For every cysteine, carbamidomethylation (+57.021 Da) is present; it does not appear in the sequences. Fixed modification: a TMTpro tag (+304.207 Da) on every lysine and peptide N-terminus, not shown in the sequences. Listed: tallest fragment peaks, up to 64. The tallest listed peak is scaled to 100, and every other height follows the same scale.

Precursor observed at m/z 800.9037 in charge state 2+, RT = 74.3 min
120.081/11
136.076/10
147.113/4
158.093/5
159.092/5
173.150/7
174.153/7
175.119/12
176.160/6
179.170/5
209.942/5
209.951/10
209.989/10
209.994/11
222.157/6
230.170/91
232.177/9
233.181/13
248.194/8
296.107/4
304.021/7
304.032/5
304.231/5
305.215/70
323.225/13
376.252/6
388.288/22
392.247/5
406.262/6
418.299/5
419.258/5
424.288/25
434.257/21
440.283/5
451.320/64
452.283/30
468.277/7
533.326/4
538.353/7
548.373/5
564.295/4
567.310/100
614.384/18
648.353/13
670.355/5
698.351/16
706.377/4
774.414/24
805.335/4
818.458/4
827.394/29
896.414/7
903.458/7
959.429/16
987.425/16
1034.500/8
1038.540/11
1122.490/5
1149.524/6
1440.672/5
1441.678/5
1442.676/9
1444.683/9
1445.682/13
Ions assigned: 120.081 (immonium F), 136.076 (immonium Y), 305.215 (intact tag), 424.288 (a1), 451.320 (y1), 452.283 (b1), 567.310 (b2), 614.384 (y2), 670.355 (a3), 698.351 (b3), 774.414 (y3), 827.394 (b4), 903.458 (y4), 959.429 (a5), 987.425 (b5), 1034.500 (y5), 1149.524 (y6)
Call: FDMECYK, probability 99%
Modified residues: only the fixed ones; Bonds covered: 6 of 6; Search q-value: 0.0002; Order not fixed by the main ion series: none

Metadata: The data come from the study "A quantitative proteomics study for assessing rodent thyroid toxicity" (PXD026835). Species sampled: Rattus norvegicus. Tissue lysed in RIPA buffer with inhibitors; SP3 digestion with trypsin; TMTpro 16-plex labelling; two fractions; nano-LC (UltiMate 3000, NanoMate ESI) on Q Exactive HF, top-15 data-dependent acquisition. Recorded for this sample: strain: Wistar (RjHan:WI), male; material: liver; fraction: 1. The peptides come from proteins digested with trypsin. Mass spectrometer: Q Exactive HF. Fragmentation method: HCD.